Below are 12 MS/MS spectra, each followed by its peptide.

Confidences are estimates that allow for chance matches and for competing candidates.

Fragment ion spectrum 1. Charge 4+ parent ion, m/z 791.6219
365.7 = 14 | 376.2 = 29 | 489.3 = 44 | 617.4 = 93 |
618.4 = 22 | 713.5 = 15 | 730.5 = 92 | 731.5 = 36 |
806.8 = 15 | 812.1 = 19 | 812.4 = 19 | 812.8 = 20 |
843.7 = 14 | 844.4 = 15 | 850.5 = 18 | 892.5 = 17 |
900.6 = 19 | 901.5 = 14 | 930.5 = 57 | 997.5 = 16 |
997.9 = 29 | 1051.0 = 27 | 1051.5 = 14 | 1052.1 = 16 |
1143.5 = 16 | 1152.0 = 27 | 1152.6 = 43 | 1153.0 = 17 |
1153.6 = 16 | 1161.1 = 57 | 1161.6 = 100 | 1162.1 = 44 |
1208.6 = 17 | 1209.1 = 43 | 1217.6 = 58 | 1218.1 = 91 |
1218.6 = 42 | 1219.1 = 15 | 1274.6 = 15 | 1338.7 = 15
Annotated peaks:
376.2  y3
489.3  y4
617.4  y5
730.5  y6
365.7  y6(2+)
900.6  y8
1051.0  b19(2+)
1161.1  b21(2+)
1217.6  b22(2+)
713.5  y6-NH3
1152.0  b21-H2O(2+)
1208.6  b22-H2O(2+)
812.4  a7
618.4  y5 isotope
731.5  y6 isotope
901.5  y8 isotope
First choice: FESNFNTQATNRNTDGSTDYGILQINSR, 0.90
Stretches of unproven order: F1-D19, N26-R28

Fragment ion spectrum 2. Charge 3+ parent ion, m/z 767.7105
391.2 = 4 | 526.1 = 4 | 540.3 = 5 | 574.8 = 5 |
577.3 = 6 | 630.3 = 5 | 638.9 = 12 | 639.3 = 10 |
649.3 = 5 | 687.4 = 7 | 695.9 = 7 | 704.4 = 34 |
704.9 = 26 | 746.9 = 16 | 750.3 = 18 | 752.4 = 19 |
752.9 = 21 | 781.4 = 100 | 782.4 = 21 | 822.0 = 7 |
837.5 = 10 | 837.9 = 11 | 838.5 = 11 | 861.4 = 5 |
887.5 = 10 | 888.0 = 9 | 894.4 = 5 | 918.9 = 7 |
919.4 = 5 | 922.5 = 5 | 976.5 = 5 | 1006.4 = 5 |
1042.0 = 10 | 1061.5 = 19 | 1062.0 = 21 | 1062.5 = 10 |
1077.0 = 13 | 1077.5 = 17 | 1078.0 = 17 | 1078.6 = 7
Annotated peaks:
540.3  y4
781.4  y7
391.2  y7(2+)
577.3  y10(2+)
922.5  b7
574.8  b9(2+)
638.9  b10(2+)
704.4  b11(2+)
837.9  b14(2+)
752.4  b12-NH3(2+) or b12-H2O(2+)
782.4  y7 isotope
First choice: RDENFPYLLQMIPGSFMSR, 0.90
Stretches of unproven order: R1-Y7, P13-G14, F16-R19

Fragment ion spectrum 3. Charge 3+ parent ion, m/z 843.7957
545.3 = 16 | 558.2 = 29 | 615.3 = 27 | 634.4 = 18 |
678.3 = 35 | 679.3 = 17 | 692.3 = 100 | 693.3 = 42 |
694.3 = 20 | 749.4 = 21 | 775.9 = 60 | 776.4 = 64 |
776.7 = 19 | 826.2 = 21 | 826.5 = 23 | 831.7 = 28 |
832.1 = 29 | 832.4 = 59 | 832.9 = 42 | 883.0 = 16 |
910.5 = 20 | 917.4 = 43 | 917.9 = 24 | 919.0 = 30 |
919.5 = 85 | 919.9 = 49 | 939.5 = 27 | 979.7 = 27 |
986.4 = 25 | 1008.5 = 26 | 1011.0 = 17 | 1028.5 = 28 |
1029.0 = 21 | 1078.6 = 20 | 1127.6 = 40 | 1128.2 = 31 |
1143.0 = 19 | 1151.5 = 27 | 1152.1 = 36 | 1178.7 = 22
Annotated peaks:
545.3  y5
692.3  y6
1008.5  y9
775.9  y15(2+)
832.4  y16(2+)
883.0  y17(2+)
939.5  y18(2+)
979.7  b10
919.5  b19(2+)
1028.5  b21(2+)
1127.6  b23(2+)
634.4  b7-H2O
910.5  b19-H2O(2+)
693.3  y6 isotope
First choice: ALPLGTVLTLPATGSEMNAFAVVTR, 0.90
Stretches of unproven order: A1-V7, P11-E16, M17-A19, T24-R25

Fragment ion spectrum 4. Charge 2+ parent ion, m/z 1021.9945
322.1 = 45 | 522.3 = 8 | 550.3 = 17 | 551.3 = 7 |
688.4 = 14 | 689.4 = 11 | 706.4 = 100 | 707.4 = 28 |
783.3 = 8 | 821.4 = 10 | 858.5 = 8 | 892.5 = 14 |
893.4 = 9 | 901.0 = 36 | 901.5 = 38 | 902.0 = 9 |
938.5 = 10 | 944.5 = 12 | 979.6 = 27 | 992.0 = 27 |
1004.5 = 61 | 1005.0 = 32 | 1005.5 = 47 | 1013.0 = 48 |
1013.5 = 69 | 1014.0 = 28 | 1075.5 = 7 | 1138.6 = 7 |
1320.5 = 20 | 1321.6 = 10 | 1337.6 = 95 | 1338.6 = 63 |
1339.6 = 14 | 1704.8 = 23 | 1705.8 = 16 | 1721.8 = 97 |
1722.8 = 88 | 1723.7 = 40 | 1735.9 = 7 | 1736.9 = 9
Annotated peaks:
322.1  y2
706.4  y5
821.4  y6
901.0  y15(2+)
938.5  b9
1075.5  b10
1337.6  b12
1721.8  b15
688.4  y5-H2O
783.3  b8-H2O
1320.5  b12-NH3
1704.8  b15-NH3
1013.0  parent-H2O(2+)
707.4  y5 isotope
1321.6  b12-NH3 isotope
1338.6  b12 isotope
1705.8  b15-NH3 isotope
1722.8  b15 isotope
First choice: IESAGTQNHHFDLRDFR, 0.90
Stretches of unproven order: I1-E2, S3-H9, L13-D15, F16-R17

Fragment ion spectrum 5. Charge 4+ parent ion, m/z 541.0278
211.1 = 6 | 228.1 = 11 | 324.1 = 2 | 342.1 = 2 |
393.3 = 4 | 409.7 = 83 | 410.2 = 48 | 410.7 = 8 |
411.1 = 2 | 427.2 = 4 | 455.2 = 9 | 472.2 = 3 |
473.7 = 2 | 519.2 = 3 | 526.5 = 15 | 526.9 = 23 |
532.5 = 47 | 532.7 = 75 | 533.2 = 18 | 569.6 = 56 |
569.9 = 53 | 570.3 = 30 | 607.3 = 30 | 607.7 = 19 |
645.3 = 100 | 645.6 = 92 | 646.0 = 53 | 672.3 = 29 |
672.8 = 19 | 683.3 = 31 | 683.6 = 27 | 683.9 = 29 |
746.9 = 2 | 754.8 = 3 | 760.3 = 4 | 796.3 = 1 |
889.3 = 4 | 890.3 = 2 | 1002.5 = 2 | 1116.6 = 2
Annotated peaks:
409.7  y6(2+)
472.2  y11(3+)
526.9  y12(3+)
569.6  y13(3+)
607.3  y14(3+)
645.3  y15(3+)
683.3  y16(3+)
228.1  b2
342.1  b3
455.2  b4
672.3  b11(2+)
211.1  b2-NH3
427.2  a4
First choice: LNNLEYNPNRDPQVYRR, 0.90
Stretches of unproven order: N7-D11, P12-R17

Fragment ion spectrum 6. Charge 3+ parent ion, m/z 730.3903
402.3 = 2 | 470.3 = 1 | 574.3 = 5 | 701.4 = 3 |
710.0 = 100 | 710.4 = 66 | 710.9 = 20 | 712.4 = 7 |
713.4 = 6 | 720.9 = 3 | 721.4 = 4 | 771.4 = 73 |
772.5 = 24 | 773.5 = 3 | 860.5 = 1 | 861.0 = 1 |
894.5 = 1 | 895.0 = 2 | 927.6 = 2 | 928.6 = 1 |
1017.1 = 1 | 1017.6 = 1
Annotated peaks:
927.6  y9
710.0  y13(2+)
574.3  y15(3+)
771.4  b6
772.5  b6 isotope
928.6  y9 isotope
First choice: RIAEWDPHTRPIVSEIGGR, 0.90
Stretches of unproven order: R1-E4, W5-D6, P7-R10, P11-R19

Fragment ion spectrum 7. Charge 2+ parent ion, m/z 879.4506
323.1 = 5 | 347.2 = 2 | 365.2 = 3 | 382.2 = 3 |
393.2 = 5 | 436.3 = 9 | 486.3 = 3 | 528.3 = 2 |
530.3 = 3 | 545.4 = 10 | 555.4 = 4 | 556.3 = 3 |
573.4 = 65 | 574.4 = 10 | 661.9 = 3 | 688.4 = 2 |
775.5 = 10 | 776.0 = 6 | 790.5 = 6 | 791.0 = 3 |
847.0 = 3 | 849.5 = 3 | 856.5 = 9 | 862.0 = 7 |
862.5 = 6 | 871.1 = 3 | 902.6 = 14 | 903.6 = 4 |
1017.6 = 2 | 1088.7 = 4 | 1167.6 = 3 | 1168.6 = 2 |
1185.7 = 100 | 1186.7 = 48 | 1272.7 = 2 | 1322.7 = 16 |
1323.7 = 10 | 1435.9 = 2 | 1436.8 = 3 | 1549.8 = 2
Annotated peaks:
486.3  y4
688.4  y6
902.6  y8
1017.6  y9
1088.7  y10
1185.7  y11
1322.7  y12
661.9  y12(2+)
1435.9  y13
775.5  y14(2+)
323.1  b3
436.3  b4
856.5  b8
1272.7  b12
555.4  b5-H2O
545.4  a5
573.4  y5 or b5
903.6  y8 isotope
1186.7  y11 isotope
1323.7  y12 isotope
First choice: AHNLHPADTLDSPTIR, 0.99
Stretches of unproven order: A1-H2, T9-L10, D11-S12, P13-R16

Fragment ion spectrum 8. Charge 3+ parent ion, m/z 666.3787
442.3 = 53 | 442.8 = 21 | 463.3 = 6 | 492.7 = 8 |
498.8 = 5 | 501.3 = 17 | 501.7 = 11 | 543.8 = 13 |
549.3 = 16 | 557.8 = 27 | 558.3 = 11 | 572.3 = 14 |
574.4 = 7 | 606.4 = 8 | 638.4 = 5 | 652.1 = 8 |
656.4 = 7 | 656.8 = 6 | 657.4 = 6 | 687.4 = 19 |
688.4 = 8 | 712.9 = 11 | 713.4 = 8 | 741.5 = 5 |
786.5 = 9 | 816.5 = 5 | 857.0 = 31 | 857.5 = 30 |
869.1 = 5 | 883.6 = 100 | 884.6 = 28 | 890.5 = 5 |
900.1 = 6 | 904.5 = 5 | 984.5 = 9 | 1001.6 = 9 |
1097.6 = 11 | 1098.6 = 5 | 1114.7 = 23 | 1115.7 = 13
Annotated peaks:
572.3  y4
1001.6  y9
501.3  y9(2+)
1114.7  y10
557.8  y10(2+)
883.6  b8
442.3  b8(2+)
498.8  b9(2+)
984.5  y9-NH3
713.4  b14(2+) or y13-H2O(2+)
884.6  b8 isotope
1115.7  y10 isotope
First choice: VLPFPEEALVASDGRRLK, 0.90
Stretches of unproven order: V1-A8, V10-G14, R15-K18

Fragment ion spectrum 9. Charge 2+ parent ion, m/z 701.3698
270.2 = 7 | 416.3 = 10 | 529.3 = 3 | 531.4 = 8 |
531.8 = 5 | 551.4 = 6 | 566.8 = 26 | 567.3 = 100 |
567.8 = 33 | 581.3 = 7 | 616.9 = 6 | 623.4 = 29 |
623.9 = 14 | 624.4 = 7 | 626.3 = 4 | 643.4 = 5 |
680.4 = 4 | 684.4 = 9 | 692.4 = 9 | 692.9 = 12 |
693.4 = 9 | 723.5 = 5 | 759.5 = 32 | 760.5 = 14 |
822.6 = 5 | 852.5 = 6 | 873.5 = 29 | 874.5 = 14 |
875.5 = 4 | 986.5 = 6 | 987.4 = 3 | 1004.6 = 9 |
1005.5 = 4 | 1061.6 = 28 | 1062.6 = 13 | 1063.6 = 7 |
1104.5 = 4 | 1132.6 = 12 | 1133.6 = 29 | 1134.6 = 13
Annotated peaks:
416.3  y3
531.4  y4
759.5  y6
873.5  y7
1004.6  y8
1061.6  y9
1132.6  y10
566.8  y10(2+)
623.4  y11(2+)
270.2  b3
529.3  b6
643.4  b7
626.3  b7-NH3
723.5  b8-NH3
692.4  parent-H2O(2+)
760.5  y6 isotope
874.5  y7 isotope
1005.5  y8 isotope
1062.6  y9 isotope
First choice: GVIAGMNPMDLKR, 0.99
Stretches of unproven order: G1-V2, P8-M9, L11-R13

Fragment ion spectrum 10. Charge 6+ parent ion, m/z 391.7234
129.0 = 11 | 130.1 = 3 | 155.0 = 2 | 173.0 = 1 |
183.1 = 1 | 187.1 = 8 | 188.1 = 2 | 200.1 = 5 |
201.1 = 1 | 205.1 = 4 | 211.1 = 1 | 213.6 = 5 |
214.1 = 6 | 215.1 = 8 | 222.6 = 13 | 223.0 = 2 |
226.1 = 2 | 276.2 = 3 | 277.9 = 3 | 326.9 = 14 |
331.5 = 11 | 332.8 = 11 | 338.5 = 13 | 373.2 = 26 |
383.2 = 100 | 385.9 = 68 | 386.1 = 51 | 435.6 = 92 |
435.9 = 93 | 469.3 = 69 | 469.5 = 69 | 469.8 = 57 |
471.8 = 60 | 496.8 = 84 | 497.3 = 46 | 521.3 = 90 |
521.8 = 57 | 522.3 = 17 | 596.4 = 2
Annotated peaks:
276.2  y2
496.8  y9(2+)
596.4  y11(2+)
435.9  y12(3+)
373.2  b3
187.1  b3(2+)
471.8  b8(2+)
521.3  b9(2+)
385.9  b10(3+)
First choice: KDEVERGQVLAKPGSIKPHTR, 0.90
Stretches of unproven order: K1-E3, V4-Q8, A11-K12, P13-H19, T20-R21

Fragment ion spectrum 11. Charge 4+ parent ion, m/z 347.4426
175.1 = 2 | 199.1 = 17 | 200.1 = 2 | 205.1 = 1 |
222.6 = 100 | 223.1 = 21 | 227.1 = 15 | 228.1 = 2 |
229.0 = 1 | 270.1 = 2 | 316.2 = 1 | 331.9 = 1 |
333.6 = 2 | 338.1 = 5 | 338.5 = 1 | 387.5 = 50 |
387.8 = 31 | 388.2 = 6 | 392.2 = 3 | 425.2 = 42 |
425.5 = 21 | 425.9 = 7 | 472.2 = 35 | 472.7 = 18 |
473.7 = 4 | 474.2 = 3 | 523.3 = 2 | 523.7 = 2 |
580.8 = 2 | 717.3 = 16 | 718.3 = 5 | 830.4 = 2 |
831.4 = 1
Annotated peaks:
222.6  y3(2+)
392.2  y6(2+)
474.2  y7(2+)
523.3  y8(2+)
387.5  y9(3+)
425.2  y10(3+)
227.1  b2
472.2  b8(2+)
199.1  a2
First choice: IIDVYHSDLRR, 0.99
Stretches of unproven order: H6-D8, L9-R11

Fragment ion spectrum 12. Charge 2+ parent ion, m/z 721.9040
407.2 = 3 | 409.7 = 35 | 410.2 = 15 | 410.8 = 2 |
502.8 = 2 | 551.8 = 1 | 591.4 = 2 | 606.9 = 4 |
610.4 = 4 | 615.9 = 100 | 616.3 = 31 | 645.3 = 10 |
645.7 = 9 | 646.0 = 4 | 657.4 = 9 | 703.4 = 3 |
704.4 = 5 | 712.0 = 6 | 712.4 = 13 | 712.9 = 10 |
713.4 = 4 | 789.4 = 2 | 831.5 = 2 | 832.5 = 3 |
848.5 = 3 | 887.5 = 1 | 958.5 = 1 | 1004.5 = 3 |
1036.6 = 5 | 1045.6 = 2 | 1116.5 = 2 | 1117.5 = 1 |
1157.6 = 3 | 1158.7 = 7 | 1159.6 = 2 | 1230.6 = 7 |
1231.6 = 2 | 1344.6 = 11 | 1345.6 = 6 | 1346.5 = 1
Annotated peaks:
407.2  y3
848.5  y7
1004.5  y9
502.8  y9(2+)
1230.6  y11
615.9  y11(2+)
1036.6  b10
645.3  y5-NH3
831.5  y7-NH3
606.9  y11-H2O(2+)
712.4  parent-H2O(2+)
1231.6  y11 isotope
First choice: LVPEGVEGRVPYK, 0.90
Stretches of unproven order: L1-V2, P3-E4, G5-V6, E7-V10, P11-K13

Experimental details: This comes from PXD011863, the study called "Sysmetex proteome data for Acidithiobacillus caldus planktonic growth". The sample under study is from Acidithiobacillus caldus. The digestion used trypsin. Run on LTQ Orbitrap Elite. Low-resolution MS/MS; allow 0.5 m/z on fragment masses.